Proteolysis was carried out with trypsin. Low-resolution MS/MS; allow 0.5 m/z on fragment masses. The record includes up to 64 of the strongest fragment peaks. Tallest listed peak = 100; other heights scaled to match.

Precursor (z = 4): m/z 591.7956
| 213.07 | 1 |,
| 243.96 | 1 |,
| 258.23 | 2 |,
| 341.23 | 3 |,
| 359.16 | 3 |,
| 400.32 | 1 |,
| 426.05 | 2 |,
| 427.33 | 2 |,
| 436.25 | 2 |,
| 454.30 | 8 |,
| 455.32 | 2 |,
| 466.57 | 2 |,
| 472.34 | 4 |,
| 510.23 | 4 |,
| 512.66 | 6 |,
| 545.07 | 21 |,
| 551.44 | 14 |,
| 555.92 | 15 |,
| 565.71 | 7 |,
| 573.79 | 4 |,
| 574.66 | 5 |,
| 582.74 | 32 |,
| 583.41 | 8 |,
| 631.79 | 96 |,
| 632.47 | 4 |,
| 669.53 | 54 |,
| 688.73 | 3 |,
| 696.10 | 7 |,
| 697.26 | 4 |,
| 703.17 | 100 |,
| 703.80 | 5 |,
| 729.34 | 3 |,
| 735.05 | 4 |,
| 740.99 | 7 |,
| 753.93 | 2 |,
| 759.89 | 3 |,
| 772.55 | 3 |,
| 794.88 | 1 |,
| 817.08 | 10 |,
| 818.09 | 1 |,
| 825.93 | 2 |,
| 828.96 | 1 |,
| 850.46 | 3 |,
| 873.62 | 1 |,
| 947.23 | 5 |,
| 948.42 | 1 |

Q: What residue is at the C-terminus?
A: Residue: arginine (R).

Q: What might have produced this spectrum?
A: SGLTLFLPHAYEGQGPEHSSAR[+10.0083], probability 99%

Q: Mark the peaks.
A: 258.23 is b3, 341.23 is b4-18, 359.16 is b4, 454.30 is b5-18, 455.32 is b5-18+i, 472.34 is b5, 545.07 is y15^3, 573.79 is y11-18^2, 582.74 is y11^2 or y16^3, 631.79 is y17^3, 669.53 is y18^3, 703.17 is y19^3, 817.08 is y15^2, 850.46 is y8, 947.23 is y17^2

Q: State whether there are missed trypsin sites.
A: The peptide contains none.